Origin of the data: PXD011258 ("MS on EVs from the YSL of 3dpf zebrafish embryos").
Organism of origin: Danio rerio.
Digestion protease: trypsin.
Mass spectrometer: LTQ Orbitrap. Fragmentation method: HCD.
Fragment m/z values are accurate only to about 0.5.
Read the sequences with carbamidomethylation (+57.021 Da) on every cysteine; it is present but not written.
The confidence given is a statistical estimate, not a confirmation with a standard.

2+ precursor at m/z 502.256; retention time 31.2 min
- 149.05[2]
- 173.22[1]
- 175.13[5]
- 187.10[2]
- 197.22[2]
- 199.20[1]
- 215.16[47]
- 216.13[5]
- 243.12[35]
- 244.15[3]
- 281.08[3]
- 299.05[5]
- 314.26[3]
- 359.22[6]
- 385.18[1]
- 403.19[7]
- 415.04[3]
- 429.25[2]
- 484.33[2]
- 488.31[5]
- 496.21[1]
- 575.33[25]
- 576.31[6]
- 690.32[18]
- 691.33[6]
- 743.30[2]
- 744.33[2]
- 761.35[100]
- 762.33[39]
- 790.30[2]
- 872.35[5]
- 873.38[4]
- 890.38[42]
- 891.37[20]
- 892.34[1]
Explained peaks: 175.13 y(1) +R; 359.22 y(3) +LA; 488.31 y(4) +E; 575.33 y(5) +S; 690.32 y(6) +D; 761.35 y(7) +A; 890.38 y(8) +E; 243.12 b(2) +IE; 314.26 b(3) +A; 429.25 b(4) +D; 743.30 y(7)-H2O; 872.35 y(8)-H2O; 215.16 a(2); 576.31 y(5) M+1; 691.33 y(6) M+1; 762.33 y(7) M+1; 891.37 y(8) M+1
First choice: IEADSELAR - 99%
Theoretical neutral mass: 1002.4982 Da; Matched intensity: 88%; Bond coverage: 7 of 8; Protein: Major vault protein (mvp, Q6P3L0); Organism: Danio rerio; Stretches of unproven order: L7-A8